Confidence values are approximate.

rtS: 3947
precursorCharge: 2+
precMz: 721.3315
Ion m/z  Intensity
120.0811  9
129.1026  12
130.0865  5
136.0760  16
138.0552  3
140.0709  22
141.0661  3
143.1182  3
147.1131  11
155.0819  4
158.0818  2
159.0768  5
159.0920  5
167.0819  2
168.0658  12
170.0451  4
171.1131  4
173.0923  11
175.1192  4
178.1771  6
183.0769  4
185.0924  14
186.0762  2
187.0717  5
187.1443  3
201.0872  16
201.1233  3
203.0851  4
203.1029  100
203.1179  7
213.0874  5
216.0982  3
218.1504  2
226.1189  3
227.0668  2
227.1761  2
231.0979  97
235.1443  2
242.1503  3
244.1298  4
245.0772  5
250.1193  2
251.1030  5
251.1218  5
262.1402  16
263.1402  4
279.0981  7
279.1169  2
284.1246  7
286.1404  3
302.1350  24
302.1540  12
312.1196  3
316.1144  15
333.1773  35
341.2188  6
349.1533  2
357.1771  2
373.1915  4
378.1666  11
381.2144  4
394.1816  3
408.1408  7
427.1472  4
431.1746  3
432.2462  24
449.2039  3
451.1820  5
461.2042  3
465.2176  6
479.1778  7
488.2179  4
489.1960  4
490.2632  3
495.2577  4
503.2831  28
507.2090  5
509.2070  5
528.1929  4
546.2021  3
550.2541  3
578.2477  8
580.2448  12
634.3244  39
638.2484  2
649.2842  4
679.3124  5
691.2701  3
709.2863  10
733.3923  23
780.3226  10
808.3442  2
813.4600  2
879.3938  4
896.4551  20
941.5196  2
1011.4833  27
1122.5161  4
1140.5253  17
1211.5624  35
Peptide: TEAEDYVMAVADK (99%)
Mods: none
Formula: C61H96N14O24S
Precursor error: +2.9 ppm
Explained intensity: 75%
Backbone bonds with an ion: 11 of 12
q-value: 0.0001
Protein: Microtubule-associated protein 1B (Map1b, P14873)
Protein positions: 1036-1048
Neutral mass: 1440.648 Da
Residues whose order the peaks leave open: T1-E2
Identified fragments: 203.1029 is a2; 231.0979 is b2; 634.3244 is y6; 333.1773 is y3; 1211.5624 is y11; 503.2831 is y5; 1011.4833 is y9; 432.2462 is y4; 302.1350 is b3; 733.3923 is y7; 896.4551 is y8; 1140.5253 is y10; 136.0760 is imm. Y; 262.1402 is y2; 201.0872 is int. EA; 316.1144 is int. AED; 129.1026 is y1-H2O; 302.1540 is int. VMA; 147.1131 is y1; 173.0923 is int. EA-CO; 378.1666 is int. DYV; 284.1246 is b3-H2O; 479.1778 is int. AEDY; 279.0981 is int. DY; 408.1408 is int. EDY; 465.2176 is int. YVMA; 213.0874 is b2-H2O; 245.0772 is int. ED; 159.0768 is int. AD-CO; 130.0865 is y1-NH3; 251.1030 is int. DY-CO; 509.2070 is int. DYVM; 187.0717 is int. AD; 507.2090 is int. EDYV; 263.1402 is int. YV; 203.0851 is int. MA; 171.1131 is int. AV; 528.1929 is b5-H2O; 373.1915 is int. MAVA; 1122.5161 is y10-H2O; 244.1298 is y2-H2O; 183.0769 is int. EA-H2O; 431.1746 is b4; 394.1816 is int. YVM; 143.1182 is int. AV-CO; 242.1503 is int. AVA; 546.2021 is b5; 286.1404 is int. VAD; 808.3442 is b7; 227.0668 is int. ED-H2O; 235.1443 is int. YV-CO; 357.1771 is int. AVAD

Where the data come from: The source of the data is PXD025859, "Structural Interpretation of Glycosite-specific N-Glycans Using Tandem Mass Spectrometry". Recorded for this sample: organism: Mus musculus; material: brain; treatment: hexosaminidase. Peptides were produced with trypsin as the protease. For these measurements the instrument was Orbitrap Fusion Lumos and fragmentation was done by HCD.